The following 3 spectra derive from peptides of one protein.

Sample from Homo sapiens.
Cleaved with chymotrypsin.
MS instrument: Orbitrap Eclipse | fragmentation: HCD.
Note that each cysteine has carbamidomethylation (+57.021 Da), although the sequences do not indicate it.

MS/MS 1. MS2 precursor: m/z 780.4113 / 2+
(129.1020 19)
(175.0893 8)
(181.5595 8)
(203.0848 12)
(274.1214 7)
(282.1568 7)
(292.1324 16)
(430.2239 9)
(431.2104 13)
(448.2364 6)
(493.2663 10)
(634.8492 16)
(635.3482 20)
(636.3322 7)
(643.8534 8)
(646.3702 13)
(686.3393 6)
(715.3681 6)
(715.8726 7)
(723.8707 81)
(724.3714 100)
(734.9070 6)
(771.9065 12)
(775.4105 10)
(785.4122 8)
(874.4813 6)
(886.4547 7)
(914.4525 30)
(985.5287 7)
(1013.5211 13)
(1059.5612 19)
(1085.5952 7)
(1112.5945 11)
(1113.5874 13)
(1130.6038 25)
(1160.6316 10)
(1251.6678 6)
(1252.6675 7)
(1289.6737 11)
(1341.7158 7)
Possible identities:
* MAARAGQVEVVRCL	confident
Fragment assignments:
m/z 175.0893: a2
m/z 203.0848: b2
m/z 274.1214: b3
m/z 292.1324: y2
m/z 430.2239: b4
m/z 431.2104: y3-NH3
m/z 448.2364: y3
m/z 493.2663: y8-NH3++
m/z 634.8492: b12++
m/z 635.3482: b12++ 13C
m/z 643.8534: y11++
m/z 646.3702: y5
m/z 686.3393: b7
m/z 775.4105: y6
m/z 785.4122: b8
m/z 874.4813: y7
m/z 886.4547: a9
m/z 914.4525: b9
m/z 985.5287: a10
m/z 1013.5211: b10
m/z 1059.5612: y9
m/z 1112.5945: b11
m/z 1130.6038: y10
m/z 1251.6678: b12-NH3
m/z 1252.6675: b12-NH3 13C

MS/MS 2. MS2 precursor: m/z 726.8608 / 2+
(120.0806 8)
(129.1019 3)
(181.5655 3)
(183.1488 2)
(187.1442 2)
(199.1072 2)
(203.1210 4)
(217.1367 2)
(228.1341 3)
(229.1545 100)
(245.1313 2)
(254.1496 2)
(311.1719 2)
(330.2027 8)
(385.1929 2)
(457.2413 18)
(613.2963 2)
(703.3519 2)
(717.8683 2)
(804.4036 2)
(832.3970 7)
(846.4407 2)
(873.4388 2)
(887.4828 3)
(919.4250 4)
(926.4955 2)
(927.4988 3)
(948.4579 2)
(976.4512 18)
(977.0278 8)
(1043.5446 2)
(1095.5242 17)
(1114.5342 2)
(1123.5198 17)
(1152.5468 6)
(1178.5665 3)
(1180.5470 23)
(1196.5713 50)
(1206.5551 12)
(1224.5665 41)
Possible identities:
* MVNRTTESGFTPL	confident
Fragment assignments:
m/z 120.0806: F immonium
m/z 199.1072: internal TP
m/z 203.1210: a2
m/z 229.1545: y2
m/z 330.2027: y3
m/z 703.3519: b6
m/z 804.4036: a7
m/z 832.3970: b7
m/z 919.4250: b8
m/z 948.4579: a9
m/z 976.4512: b9
m/z 1095.5242: a10
m/z 1123.5198: b10
m/z 1196.5713: a11
m/z 1206.5551: b11-H2O
m/z 1224.5665: b11

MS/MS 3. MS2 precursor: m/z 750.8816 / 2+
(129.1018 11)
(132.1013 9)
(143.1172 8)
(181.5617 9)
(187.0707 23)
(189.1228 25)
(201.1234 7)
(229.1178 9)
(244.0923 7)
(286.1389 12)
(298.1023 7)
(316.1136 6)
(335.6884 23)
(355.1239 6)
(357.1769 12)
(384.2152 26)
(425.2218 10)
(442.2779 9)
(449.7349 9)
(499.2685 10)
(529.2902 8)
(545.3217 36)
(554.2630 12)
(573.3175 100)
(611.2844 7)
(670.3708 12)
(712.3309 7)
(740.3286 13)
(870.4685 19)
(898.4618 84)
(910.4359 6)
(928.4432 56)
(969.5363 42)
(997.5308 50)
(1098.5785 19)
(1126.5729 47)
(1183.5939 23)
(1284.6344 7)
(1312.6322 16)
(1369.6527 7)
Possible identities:
* RLATMPPMVEGEGL	confident
Fragment assignments:
m/z 132.1013: y1
m/z 187.0707: internal EG
m/z 189.1228: y2
m/z 201.1234: internal VE-CO
m/z 229.1178: internal VE
m/z 244.0923: internal GEG
m/z 286.1389: internal VEG
m/z 298.1023: internal EGE-H2O
m/z 316.1136: internal EGE
m/z 357.1769: y4-H2O
m/z 384.2152: b7++
m/z 425.2218: internal PPMV
m/z 442.2779: b4
m/z 449.7349: b8++
m/z 499.2685: b9++
m/z 545.3217: a5
m/z 554.2630: internal PPMVE
m/z 573.3175: b5
m/z 611.2844: internal PPMVEG
m/z 670.3708: b6
m/z 870.4685: a8
m/z 898.4618: b8
m/z 910.4359: y9-H2O
m/z 928.4432: y9
m/z 969.5363: a9
m/z 997.5308: b9
m/z 1098.5785: a10
m/z 1126.5729: b10
m/z 1183.5939: b11
m/z 1284.6344: a12
m/z 1312.6322: b12
m/z 1369.6527: b13

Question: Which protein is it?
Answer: Ankyrin-2 (ANK2, Q01484).